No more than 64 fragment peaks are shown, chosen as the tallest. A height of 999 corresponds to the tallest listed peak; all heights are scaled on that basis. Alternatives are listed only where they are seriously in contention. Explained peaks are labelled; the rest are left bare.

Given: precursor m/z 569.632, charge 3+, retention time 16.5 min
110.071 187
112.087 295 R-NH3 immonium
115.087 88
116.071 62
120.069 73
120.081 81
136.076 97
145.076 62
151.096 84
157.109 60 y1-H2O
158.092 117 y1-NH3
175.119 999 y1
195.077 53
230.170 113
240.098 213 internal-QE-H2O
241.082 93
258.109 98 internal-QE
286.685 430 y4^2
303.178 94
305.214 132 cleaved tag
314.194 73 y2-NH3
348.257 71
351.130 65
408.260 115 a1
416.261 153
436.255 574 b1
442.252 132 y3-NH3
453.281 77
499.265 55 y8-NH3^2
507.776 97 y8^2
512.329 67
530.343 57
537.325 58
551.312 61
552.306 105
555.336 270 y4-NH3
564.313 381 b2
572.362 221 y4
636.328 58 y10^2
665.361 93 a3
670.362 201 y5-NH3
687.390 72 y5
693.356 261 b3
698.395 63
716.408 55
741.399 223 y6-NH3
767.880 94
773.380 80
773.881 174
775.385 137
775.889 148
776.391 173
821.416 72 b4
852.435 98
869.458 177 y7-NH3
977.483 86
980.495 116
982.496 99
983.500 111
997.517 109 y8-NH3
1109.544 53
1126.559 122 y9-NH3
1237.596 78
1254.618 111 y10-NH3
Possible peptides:
1. [TMTpro]-MQEQQADLQRR | 99%
Calculated monoisotopic mass: 1705.8854 Da | Explained intensity: 63% | Bond coverage: 7 of 10 | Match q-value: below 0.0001 | Organism: Homo sapiens

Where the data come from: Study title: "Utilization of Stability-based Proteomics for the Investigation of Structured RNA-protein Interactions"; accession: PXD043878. Species of origin: Homo sapiens. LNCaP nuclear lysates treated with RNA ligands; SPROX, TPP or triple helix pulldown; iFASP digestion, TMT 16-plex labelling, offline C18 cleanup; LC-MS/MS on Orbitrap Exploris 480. Recorded for this sample: strain: LNCaP; material: nuclear lysate. Protease used: trypsin. Peptides were fragmented with HCD and the spectra were recorded on Orbitrap Exploris 480.